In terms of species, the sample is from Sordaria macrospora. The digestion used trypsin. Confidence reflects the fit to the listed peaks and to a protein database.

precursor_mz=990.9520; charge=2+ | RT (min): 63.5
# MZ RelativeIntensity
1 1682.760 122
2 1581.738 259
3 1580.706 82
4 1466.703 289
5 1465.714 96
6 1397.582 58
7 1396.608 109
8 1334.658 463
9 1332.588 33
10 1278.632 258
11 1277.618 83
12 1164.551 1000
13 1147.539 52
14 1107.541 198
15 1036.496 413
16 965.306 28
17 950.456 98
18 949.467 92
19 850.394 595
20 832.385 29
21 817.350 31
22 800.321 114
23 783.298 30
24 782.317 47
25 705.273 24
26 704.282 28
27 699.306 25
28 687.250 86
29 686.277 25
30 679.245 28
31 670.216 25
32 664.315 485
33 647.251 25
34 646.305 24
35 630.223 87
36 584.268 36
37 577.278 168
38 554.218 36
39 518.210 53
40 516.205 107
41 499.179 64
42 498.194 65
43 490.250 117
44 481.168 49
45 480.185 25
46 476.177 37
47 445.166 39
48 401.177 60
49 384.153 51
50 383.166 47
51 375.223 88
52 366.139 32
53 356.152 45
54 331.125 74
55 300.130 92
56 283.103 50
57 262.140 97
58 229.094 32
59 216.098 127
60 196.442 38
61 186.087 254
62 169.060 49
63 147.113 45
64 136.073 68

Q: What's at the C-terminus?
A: That is lysine (K).

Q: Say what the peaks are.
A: 147.113 y1 +K, 262.140 y2 +D, 375.223 y3 +L, 490.250 y4 +D, 577.278 y5 +S, 664.315 y6 +S, 850.394 y7 +W, 949.467 y8 +V, 1036.496 y9 +S, 1164.551 y11 +GA, 1334.658 y13 +GL, 186.087 b2 +AN, 300.130 b3 +N, 401.177 b4 +T, 516.205 b5 +D, 647.251 b6 +M, 817.350 b8 +GL, 646.305 y6-18, 832.385 y7-18, 169.060 b2-17, 283.103 b3-17, 383.166 b4-18, 384.153 b4-17, 498.194 b5-18, 499.179 b5-17, 630.223 b6-17, 800.321 b8-17, 216.098 int. NT, 229.094 int. NN, 331.125 int. NTD, 445.166 int. NNTD, 476.177 int. WSSD

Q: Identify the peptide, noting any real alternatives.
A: ANNTDMGLGASVWSSDLDK (confident)

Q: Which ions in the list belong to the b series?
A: b2, b3, b4, b5, b6 and b8.

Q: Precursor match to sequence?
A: Error in ppm: 0.0 (calculated m/z 990.9520).

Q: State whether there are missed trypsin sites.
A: Zero missed sites.

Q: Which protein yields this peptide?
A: aldehyde dehydrogenase (NAD(+)) (SMACR_07270, A0A8S8ZUA3), residues 407 to 425.